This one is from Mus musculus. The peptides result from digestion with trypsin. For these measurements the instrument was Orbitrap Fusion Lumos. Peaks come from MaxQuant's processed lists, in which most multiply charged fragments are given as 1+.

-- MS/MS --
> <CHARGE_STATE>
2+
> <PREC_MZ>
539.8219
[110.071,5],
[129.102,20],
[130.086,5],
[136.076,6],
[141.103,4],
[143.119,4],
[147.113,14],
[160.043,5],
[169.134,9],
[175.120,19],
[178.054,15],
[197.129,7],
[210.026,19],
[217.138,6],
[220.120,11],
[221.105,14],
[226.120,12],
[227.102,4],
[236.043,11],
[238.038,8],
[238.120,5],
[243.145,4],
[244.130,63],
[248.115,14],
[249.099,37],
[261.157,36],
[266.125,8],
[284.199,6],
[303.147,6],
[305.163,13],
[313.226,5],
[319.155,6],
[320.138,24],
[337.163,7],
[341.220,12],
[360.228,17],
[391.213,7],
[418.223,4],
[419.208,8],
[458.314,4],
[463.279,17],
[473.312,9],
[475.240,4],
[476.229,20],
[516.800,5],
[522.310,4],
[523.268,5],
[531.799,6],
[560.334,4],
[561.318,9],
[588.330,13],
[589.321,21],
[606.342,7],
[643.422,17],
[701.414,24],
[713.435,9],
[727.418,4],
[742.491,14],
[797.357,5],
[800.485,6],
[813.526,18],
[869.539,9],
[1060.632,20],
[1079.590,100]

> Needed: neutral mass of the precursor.
Applying (m/z − 1.00728) × 2 yields 1077.629 Da.

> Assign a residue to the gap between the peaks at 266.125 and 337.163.
Subtraction gives 71.038, which matches the residue mass of alanine (A) (71.037).

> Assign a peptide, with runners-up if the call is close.
QHAVGIIVNK - very high

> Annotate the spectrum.
110.071	immonium H
129.102	y1-H2O
130.086	y1-NH3
147.113	y1
243.145	y2-H2O
244.130	y2-NH3
248.115	b2-H2O
249.099	b2-NH3
261.157	y2
266.125	b2
284.199	int. GII
319.155	b3-H2O
320.138	b3-NH3
337.163	b3
341.220	int. AVGI
360.228	y3
418.223	b4-H2O
419.208	b4-NH3
473.312	y4
475.240	b5-H2O
476.229	b5-NH3
588.330	b6-H2O
589.321	b6-NH3
606.342	b6
643.422	y6
701.414	b7-H2O
742.491	y7
800.485	b8-H2O
813.526	y8

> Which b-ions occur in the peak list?
b2, b3 and b6.

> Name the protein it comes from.
Large ribosomal subunit protein eL21 (Rpl21, O09167), residues 69 to 78.

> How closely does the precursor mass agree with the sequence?
Against the calculated m/z of 539.8220, the error is -0.2 ppm.